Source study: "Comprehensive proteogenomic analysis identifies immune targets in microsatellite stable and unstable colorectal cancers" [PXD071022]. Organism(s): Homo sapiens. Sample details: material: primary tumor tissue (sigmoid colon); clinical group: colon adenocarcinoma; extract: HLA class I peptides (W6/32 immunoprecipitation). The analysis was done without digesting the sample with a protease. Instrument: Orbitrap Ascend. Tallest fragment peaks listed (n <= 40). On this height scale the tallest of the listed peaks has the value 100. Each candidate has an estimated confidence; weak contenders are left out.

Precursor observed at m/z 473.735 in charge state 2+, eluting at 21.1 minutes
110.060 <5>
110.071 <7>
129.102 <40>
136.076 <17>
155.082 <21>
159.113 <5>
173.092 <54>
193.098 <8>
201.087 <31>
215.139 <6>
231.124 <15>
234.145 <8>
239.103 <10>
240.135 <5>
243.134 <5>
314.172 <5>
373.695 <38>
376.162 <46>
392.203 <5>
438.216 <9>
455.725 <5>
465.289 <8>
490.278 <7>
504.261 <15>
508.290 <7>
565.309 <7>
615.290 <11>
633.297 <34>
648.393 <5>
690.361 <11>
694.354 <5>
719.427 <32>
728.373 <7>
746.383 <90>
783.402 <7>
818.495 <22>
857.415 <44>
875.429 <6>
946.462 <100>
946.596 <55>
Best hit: AELEKHGY
Confidence: 99%
Modified residues: none
Calculated monoisotopic mass: 945.4556 Da
Matched intensity: 68%
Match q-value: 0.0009
Neutral mass: 945.455 Da
Marked peaks:
110.060 <5> "unassigned"
110.071 <7> "H immonium"
129.102 <40> "unassigned"
136.076 <17> "Y immonium"
155.082 <21> "unassigned"
159.113 <5> "unassigned"
173.092 <54> "a2"
193.098 <8> "unassigned"
201.087 <31> "b2"
215.139 <6> "int. EL-CO"
231.124 <15> "unassigned"
234.145 <8> "unassigned"
239.103 <10> "y2"
240.135 <5> "unassigned"
243.134 <5> "int. EL"
314.172 <5> "b3"
373.695 <38> "y6²⁺"
376.162 <46> "y3"
392.203 <5> "unassigned"
438.216 <9> "y7²⁺"
455.725 <5> "unassigned"
465.289 <8> "unassigned"
490.278 <7> "unassigned"
504.261 <15> "y4"
508.290 <7> "int. LEKH"
565.309 <7> "unassigned"
615.290 <11> "y5-H2O"
633.297 <34> "y5"
648.393 <5> "unassigned"
690.361 <11> "b6-H2O"
694.354 <5> "unassigned"
719.427 <32> "unassigned"
728.373 <7> "y6-H2O"
746.383 <90> "y6"
783.402 <7> "unassigned"
818.495 <22> "unassigned"
857.415 <44> "y7-H2O"
875.429 <6> "y7"
946.462 <100> "parent"
946.596 <55> "unassigned"